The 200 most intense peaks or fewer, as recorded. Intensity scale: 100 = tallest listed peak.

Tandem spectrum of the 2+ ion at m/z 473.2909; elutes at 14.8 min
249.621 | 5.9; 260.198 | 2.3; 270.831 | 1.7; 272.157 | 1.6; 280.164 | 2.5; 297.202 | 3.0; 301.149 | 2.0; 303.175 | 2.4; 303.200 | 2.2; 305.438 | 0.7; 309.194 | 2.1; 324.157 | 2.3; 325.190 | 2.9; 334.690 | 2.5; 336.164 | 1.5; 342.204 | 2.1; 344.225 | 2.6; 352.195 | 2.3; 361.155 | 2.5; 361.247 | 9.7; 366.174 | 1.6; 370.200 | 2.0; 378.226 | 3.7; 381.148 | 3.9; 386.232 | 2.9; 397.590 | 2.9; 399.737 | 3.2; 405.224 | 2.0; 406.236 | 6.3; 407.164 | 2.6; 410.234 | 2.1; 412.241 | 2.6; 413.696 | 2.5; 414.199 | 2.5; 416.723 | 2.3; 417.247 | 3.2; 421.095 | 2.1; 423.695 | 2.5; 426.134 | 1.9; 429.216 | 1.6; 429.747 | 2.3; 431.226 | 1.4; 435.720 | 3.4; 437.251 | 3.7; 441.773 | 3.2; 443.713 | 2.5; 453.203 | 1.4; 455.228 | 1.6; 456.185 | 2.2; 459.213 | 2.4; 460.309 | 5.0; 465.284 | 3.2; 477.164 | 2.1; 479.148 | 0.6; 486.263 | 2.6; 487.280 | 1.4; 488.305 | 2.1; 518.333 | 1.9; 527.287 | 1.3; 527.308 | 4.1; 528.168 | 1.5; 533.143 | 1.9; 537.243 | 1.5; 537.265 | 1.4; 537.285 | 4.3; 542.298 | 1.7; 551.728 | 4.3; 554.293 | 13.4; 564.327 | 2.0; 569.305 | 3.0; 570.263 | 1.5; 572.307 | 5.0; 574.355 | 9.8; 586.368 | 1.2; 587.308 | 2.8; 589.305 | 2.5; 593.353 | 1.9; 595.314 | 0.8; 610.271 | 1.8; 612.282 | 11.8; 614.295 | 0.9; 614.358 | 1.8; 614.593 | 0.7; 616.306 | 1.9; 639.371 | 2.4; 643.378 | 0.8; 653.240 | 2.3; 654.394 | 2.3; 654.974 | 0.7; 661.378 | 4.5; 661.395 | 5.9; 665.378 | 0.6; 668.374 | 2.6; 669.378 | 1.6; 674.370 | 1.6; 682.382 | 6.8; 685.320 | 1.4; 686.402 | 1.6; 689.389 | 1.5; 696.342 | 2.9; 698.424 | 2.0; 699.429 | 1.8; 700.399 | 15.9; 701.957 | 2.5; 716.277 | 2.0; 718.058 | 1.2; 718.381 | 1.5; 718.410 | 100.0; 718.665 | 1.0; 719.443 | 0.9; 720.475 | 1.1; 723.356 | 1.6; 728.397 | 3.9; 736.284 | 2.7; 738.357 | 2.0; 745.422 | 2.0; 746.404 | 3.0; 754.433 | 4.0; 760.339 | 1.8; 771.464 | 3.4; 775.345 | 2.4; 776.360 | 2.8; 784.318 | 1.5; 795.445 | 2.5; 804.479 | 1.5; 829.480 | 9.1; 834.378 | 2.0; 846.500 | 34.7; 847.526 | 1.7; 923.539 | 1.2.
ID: VKGSGGVTLK
Confidence: 99%
PTMs: none; Monoisotopic mass: 944.5655 Da; Mass error: +1.9 ppm; Backbone bonds with an ion: 7 of 9; Protein: Alkylphosphonate utilization operon protein PhnA (CCNA_03100, A0A0H3CBE6); Position in protein: 27-36; Neutral mass: 944.567 Da; Stretches of unproven order: L9-K10
Peak identities: 260.198 y2, 301.149 int. SGGV, 334.690 b8-H2O++, 361.247 y3, 460.309 y4, 486.263 b6, 574.355 y6, 643.378 y7-H2O, 661.395 y7, 668.374 b8-H2O, 669.378 b8-H2O iso1, 700.399 y8-H2O, 718.410 y8, 829.480 y9-NH3, 846.500 y9

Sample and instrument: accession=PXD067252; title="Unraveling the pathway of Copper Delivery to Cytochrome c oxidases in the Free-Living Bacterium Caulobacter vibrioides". This one is from Caulobacter vibrioides NA1000. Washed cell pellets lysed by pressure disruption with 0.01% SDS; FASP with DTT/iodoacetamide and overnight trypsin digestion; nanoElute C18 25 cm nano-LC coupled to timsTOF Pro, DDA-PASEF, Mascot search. The sample: strain: NA1000; material: whole cells. Cleaved with trypsin. Tandem mass spectra were obtained on timsTOF Pro.